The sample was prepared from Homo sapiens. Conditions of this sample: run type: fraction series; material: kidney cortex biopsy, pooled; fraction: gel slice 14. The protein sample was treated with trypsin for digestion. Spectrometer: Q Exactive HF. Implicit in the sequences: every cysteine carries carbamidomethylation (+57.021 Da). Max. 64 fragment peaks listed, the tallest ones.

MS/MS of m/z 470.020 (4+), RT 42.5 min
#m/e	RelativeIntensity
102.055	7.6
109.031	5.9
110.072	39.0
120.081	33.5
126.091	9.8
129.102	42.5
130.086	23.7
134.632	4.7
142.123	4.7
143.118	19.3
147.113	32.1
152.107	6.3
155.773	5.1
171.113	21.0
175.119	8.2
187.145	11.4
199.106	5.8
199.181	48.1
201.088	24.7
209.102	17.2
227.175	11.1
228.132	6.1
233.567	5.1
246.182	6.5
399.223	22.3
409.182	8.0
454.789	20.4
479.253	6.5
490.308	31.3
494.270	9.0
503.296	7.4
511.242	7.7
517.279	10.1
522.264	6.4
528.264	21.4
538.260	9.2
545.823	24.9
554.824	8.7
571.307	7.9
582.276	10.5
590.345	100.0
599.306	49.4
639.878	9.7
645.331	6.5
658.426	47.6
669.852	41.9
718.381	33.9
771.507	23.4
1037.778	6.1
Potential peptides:
1. (+42.01)-KLDEAVAEAHLGKLNVK (probable, 90%)
Mods: acetylation on the N-terminus
Formula: C83H141N23O26
Monoisotopic mass: 1876.0418 Da
Source protein: Adenosylhomocysteinase (AHCY, P23526)
Location: 389-405
Stretches of unproven order: L2-D3, G12-N15
Ions assigned: [(147.113, "y1 +K"), (246.182, "y2 +V"), (658.426, "y6"), (771.507, "y7 +L"), (454.789, "y8^2 +H"), (490.308, "y9^2 +A"), (554.824, "y10^2 +E"), (590.345, "y11^2 +A"), (639.878, "y12^2 +V"), (171.113, "b1 +(+42.01)-K"), (399.223, "b3 +LD"), (528.264, "b4 +E"), (599.306, "b5 +A"), (129.102, "y1-H2O"), (130.086, "y1-NH3"), (545.823, "y10-H2O^2"), (511.242, "b4-NH3"), (582.276, "b5-NH3"), (143.118, "a1"), (571.307, "a5"), (201.088, "int(EA)"), (209.102, "int(AH)"), (409.182, "int(AEAH)"), (102.055, "immonium E"), (110.072, "immonium H")]